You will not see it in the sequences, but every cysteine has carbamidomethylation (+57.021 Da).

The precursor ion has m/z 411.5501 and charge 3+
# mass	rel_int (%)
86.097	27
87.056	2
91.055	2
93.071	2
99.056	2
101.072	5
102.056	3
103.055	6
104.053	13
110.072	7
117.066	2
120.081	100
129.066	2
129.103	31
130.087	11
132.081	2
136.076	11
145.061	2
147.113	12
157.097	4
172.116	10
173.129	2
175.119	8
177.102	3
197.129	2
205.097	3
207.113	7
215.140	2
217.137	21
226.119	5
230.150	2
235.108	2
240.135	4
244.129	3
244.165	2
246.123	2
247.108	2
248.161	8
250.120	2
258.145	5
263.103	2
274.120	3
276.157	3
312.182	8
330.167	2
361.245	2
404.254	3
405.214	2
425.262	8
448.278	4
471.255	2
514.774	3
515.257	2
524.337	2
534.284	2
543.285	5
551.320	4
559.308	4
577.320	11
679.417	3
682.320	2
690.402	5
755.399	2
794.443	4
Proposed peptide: FGSFDKFKEK (prob. 0.99)
Modifications: none | Formula: C59H85N13O16 | Theoretical neutral mass: 1231.6237 Da | Precursor mass error: +3.8 ppm | Intensity explained: 48% | Backbone bonds with an ion: 9 of 9 | Protein: Superoxide dismutase [Mn], mitochondrial (SOD2, P04179) | Position in protein: 125-134 | Measured neutral mass: 1231.628 Da | Residues the ladder does not order: none
Fragment annotation:
120.081  imm. F
129.103  y1-H2O
147.113  y1
130.087  y1-NH3
543.285  y9²⁺
258.145  y2-H2O
551.320  y4
794.443  y6
177.102  a2
274.120  b3-H2O
679.417  y5
514.774  y8²⁺
276.157  y2
404.254  y3
205.097  b2
102.056  imm. E
471.255  y7²⁺
682.320  b6
405.214  int FKE

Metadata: Sample: Homo sapiens. The sample: material: colon mucosa biopsy (sigmoid); clinical group: ulcerative colitis (non-inflamed tissue); method: nanoLC C18, Q Exactive Plus, positive DDA, label-free. Acquired with HCD fragmentation.